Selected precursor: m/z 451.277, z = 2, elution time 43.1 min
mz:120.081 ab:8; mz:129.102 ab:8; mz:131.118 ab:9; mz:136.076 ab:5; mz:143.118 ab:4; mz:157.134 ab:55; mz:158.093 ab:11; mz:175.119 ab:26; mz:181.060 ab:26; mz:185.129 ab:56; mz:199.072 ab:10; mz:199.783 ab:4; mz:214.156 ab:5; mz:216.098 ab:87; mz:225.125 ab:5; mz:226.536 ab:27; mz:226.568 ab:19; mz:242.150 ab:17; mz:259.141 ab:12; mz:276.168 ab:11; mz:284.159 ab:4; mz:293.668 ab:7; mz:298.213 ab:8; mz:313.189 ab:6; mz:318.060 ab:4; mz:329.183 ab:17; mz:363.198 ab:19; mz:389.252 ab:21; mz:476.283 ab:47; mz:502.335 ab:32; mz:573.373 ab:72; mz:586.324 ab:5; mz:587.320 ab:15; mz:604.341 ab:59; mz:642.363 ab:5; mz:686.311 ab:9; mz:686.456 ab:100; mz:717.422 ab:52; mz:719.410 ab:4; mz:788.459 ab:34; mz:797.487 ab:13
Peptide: SQLAILTR 0.99
Modified residues: none | Elemental formula: C39H72N12O12 | Monoisotopic mass: 900.5393 Da | Cleavages seen: 6 of 7 | Observed mass: 900.539 Da
Fragment matches:
m/z 157.134: int. LA-CO
m/z 158.093: y1-NH3
m/z 175.119: y1
m/z 185.129: int. LA
m/z 199.072: b2-NH3
m/z 214.156: int. QL-CO
m/z 216.098: b2
m/z 242.150: int. QL
m/z 259.141: y2-NH3
m/z 276.168: y2
m/z 298.213: int. LAI
m/z 313.189: int. QLA
m/z 329.183: b3
m/z 389.252: y3
m/z 502.335: y4
m/z 573.373: y5
m/z 686.456: y6
m/z 797.487: y7-NH3

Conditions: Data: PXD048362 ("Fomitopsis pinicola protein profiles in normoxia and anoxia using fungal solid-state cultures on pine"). Species of origin: Fomitopsis pinicola. The sample was digested using trypsin. Acquisition instrument: Orbitrap Exploris 480.